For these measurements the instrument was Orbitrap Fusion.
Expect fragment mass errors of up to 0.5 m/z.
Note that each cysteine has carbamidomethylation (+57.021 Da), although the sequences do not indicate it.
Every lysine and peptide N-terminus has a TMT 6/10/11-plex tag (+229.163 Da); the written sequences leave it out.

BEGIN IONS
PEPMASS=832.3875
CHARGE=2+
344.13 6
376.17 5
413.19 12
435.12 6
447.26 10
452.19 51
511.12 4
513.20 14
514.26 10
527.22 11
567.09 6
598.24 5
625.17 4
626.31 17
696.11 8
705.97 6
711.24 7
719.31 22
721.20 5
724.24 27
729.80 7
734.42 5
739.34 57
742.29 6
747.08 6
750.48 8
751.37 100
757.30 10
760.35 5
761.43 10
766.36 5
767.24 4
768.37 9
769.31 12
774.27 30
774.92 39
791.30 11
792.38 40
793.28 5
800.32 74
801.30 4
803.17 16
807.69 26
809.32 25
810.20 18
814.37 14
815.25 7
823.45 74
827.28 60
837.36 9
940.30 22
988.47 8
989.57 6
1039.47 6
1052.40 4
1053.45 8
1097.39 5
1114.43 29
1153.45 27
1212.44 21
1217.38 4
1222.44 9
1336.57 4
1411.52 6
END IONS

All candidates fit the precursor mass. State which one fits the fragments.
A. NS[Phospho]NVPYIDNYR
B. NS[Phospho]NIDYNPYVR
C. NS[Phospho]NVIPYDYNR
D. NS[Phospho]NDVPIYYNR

C; NS[Phospho]NVIPYDYNR. Matched fragment ions of the b and y series: 11 for A, 5 for B, 13 for C and 8 for D.

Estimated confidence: high
Ions assigned: precursor-H2O(2+) (823.45), y6 (827.28), b5-H3PO4 (739.34), y3 (452.19), b8-H3PO4 (1114.43), b4 (724.24), y9 (1153.45), y6-H2O or a5 (809.32), y7 (940.30), b8 (1212.44), b4-H3PO4 (626.31), b2-H3PO4 (413.19), b3-H3PO4 (527.22), y10-H3PO4 (1222.44), b5 (837.36), b1 (344.13), y3-NH3 (435.12), y4 (567.09), y8 (1039.47), b7 (1097.39), b3 (625.17), b2 (511.12)